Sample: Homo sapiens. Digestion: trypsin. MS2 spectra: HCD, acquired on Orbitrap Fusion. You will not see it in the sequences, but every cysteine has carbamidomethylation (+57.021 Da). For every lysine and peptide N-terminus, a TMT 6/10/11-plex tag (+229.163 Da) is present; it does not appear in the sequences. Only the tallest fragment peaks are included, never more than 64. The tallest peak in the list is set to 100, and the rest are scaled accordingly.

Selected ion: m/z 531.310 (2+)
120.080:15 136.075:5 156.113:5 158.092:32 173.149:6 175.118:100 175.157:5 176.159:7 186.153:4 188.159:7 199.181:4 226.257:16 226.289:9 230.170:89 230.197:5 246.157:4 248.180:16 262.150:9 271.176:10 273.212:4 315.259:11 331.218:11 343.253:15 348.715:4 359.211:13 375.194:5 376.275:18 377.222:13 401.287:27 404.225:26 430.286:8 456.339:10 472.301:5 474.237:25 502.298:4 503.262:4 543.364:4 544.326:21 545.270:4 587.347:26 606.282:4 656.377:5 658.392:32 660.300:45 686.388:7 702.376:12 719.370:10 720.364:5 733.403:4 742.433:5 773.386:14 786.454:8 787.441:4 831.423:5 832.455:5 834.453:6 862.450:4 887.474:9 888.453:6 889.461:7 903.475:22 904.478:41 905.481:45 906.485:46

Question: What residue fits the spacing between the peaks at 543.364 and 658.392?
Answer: That is a gap of 115.028, so it matches aspartate (D) (residue mass 115.027).

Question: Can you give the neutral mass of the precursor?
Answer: Computed: 1060.605 Da. Method: (m/z − 1.00728) × 2.

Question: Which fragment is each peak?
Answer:
y(1): 175.118
y(3): 404.225
y(5): 606.282
y(6): 719.370
b(1): 343.253
b(2): 456.339
b(3): 543.364
b(4): 658.392
b(5): 786.454
y(1)-NH3: 158.092
a(1): 315.259
intact tag: 230.170

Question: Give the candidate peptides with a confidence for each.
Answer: LLSDQTR (confidence 95%)

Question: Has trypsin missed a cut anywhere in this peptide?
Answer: Missed sites: 0.